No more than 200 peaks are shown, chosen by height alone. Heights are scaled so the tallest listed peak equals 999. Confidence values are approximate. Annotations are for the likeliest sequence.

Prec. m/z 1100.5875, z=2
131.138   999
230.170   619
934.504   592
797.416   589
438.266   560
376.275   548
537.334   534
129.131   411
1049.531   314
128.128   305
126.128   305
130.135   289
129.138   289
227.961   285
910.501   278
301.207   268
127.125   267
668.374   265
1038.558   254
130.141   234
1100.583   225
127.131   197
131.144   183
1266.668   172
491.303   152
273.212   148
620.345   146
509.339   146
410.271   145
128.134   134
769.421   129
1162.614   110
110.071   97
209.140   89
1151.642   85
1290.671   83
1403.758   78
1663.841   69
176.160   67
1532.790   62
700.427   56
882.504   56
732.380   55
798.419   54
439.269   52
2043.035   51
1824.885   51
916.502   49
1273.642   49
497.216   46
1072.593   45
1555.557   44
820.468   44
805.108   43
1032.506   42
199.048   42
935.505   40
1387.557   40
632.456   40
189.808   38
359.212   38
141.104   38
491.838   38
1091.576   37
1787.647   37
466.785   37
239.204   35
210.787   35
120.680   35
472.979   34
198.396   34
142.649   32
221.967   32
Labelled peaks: 376.275 = y1+, 491.303 = y2+, 620.345 = y3+, 820.468 = y5+, 934.504 = y7+, 1049.531 = y8+, 1162.614 = y9+, 1290.671 = y10+, 1403.758 = y11+, 1532.790 = y12+, 1663.841 = y13+, 301.207 = b1+, 438.266 = b2+, 537.334 = b3+, 668.374 = b4+, 797.416 = b5+, 910.501 = b6+, 1038.558 = b7+, 1151.642 = b8+, 1266.668 = b9+, 1824.885 = b15+, 1032.506 = y8-NH3+, 1273.642 = y10-NH3+, 273.212 = a1+, 410.271 = a2+, 509.339 = a3+, 769.421 = a5+, 882.504 = a6+, 1091.576 = precursor-H2O++, 1100.583 = precursor++, 497.216 = internal HVME, 110.071 = immonium H, 230.170 = tag ion, 126.128 = reporter ion, 127.125 = reporter ion, 127.131 = reporter ion, 128.128 = reporter ion, 128.134 = reporter ion, 129.131 = reporter ion, 129.138 = reporter ion, 130.135 = reporter ion, 130.141 = reporter ion, 131.138 = reporter ion, 131.144 = reporter ion, 439.269 = b2+ M+1, 798.419 = b5+ M+1, 935.505 = y7+ M+1
Hits:
1) [TMT6plex]-AHVMEIQLN[Deamidated]GGSIEDK[TMT6plex]: firm, 99%
PTMs: a TMT 6/10/11-plex tag on the N-terminus, deamidation on N9 and a TMT 6/10/11-plex tag on K16
Molecular formula: C89[13C]8H160N22[15N]2O31S
Intensity explained: 89%
Cleavages seen: 13 of 15
Measured neutral mass: 2199.160 Da
Stretches of unproven order: S12-I13

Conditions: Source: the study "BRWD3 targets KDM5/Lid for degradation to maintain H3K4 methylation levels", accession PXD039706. The sample derives from Drosophila melanogaster. Conditions of this sample: material: embryos; time: 18-24 h after egg laying; extract: anti-HA immunoprecipitation; mixed conditions: BRWD3-HA IP and Oregon-R control IP, 3 replicates each. Digest: trypsin. Acquisition: HCD on Orbitrap Fusion.